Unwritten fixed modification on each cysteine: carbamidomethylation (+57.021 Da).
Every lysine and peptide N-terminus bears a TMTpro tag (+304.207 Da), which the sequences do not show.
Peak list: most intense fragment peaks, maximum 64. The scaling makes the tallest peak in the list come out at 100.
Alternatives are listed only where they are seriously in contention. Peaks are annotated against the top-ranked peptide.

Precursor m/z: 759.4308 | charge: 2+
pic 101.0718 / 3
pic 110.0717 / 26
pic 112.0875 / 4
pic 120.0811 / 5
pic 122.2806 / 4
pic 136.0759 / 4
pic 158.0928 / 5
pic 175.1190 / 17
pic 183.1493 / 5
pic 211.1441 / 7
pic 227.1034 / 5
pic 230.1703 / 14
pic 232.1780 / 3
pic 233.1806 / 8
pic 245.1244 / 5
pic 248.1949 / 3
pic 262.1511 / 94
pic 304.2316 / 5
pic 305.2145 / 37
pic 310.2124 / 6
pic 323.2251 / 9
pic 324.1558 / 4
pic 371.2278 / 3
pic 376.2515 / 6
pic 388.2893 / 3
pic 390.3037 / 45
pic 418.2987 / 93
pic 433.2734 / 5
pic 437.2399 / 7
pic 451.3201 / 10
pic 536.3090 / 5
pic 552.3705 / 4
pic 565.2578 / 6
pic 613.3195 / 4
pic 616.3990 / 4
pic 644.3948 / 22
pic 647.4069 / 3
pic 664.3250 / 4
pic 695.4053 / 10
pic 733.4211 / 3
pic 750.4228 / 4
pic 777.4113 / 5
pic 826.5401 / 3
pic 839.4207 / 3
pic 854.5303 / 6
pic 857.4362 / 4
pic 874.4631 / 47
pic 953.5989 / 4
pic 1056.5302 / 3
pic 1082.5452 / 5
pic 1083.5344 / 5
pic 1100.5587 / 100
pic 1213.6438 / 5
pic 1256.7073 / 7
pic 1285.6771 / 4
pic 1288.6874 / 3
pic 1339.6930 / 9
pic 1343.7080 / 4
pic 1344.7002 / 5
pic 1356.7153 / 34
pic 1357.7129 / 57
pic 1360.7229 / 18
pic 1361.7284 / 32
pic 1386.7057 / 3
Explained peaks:
175.1190,y1 +R
262.1511,y2 +S
565.2578,y5 +STD
664.3250,y6 +V
777.4113,y7 +L
874.4631,y8 +P
1100.5587,y10 +PE
418.2987,b1 +I
644.3948,b3 +PE
854.5303,b5 +PL
953.5989,b6 +V
1256.7073,b9 +STD
158.0928,y1-NH3
245.1244,y2-NH3
324.1558,y6-NH3^2
857.4362,y8-NH3
1082.5452,y10-H2O
1083.5344,y10-NH3
390.3037,a1
616.3990,a3
826.5401,a5
750.4228,parent-H2O^2
183.1493,int(PL-CO)
211.1441,int(PL)
227.1034,int(PE)
310.2124,int(PLV)
437.2399,int(PEPL)
536.3090,int(PEPLV)
613.3195,int(PLVSTD)
112.0875,immonium R-NH3
305.2145,intact tag
Interpretation: IPEPLVSTDSR - 50% / LPEPIVSTDSR - 50%
Measured neutral mass: 1516.847 Da

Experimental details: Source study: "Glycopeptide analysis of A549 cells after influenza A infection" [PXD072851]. The sample: organism: Homo sapiens; influenza A virus; strain: A549; material: cells; fraction: F14. For digestion, trypsin was used. Fragmentation used: HCD.